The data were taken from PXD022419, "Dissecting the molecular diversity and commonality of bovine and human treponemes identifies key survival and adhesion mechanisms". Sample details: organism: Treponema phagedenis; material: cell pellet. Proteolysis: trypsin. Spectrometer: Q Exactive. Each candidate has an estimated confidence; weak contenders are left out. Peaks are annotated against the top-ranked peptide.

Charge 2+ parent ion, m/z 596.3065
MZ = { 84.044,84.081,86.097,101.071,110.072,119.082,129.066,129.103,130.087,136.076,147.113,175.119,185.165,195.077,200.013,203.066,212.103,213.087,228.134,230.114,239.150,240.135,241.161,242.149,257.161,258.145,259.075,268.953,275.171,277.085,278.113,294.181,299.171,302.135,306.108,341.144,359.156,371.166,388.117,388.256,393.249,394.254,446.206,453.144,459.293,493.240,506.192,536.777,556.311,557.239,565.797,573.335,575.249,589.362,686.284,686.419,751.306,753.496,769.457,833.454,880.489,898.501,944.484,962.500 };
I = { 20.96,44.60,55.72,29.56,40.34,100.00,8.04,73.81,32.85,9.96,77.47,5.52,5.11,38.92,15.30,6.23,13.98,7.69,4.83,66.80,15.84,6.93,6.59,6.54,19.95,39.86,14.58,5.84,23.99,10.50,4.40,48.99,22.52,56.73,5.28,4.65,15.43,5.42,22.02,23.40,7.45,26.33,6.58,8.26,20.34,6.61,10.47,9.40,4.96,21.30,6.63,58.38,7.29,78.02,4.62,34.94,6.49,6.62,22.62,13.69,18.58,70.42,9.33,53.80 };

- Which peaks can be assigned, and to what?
  y1 (147.113), y2 (275.171), y3 (388.256), y4 (459.293), y5 (573.335), y6 (686.419), y7 (833.454), y8 (962.500), b2 (230.114), b3 (359.156), b4 (506.192), y1-H2O (129.103), y1-NH3 (130.087), y2-H2O (257.161), y2-NH3 (258.145), y5-NH3 (556.311), y7-CH4SO (769.457), y8-CH4SO (898.501), y8-H2O (944.484), y9-H2O^2 (536.777), b2-H2O (212.103), b2-NH3 (213.087), b3-H2O (341.144), internal-INA (299.171), internal-M[+15.9949]INA (446.206), E-H2O immonium (84.044), K-NH3 immonium (84.081), L/I immonium (86.097), Q immonium (101.071)

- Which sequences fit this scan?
  TQEM[+15.9949]INALQK (99%)

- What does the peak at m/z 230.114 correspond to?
  The peak at m/z 230.114 is assigned to b2, which represents the first 2 residues (TQ), charge 1+.